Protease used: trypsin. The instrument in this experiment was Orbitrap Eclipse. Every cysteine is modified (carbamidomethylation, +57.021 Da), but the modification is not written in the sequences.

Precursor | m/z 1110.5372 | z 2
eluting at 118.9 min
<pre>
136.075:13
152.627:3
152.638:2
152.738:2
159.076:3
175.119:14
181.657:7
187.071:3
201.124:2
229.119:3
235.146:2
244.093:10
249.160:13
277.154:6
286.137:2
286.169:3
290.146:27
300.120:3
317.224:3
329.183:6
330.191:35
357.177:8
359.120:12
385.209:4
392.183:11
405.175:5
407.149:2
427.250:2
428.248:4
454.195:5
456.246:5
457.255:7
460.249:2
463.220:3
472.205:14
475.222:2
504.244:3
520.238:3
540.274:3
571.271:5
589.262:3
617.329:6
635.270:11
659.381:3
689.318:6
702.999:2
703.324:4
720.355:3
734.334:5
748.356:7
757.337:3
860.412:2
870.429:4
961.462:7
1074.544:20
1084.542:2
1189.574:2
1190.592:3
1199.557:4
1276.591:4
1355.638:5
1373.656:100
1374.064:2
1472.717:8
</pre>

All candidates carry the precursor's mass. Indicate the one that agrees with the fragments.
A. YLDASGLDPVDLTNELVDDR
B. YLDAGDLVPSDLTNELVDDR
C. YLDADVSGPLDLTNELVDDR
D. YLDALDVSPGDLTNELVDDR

B; YLDAGDLVPSDLTNELVDDR. Matching the b and y ions to the spectrum gives 13 for A, 18 for B, 12 for C and 12 for D.

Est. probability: 99%
Peak assignments: 136.075 immonium Y | 159.076 internal DA-28 | 175.119 y1 | 187.071 internal DA | 201.124 internal LD-28 | 229.119 internal LD | 244.093 internal NE | 249.160 a2 | 277.154 b2 | 290.146 y2 | 300.120 internal PSD | 329.183 internal LTN | 357.177 internal NEL | 359.120 internal DAGD | 385.209 internal GDLV | 392.183 b3 | 405.175 y3 | 456.246 internal NELV | 463.220 b4 | 504.244 y4 | 520.238 b5 | 617.329 y5 | 635.270 b6 | 720.355 a7 | 748.356 b7 | 860.412 y7 | 870.429 y16-18^2 | 961.462 y8 | 1074.544 y9 | 1189.574 y10 | 1276.591 y11 | 1355.638 y12-18 | 1373.656 y12 | 1472.717 y13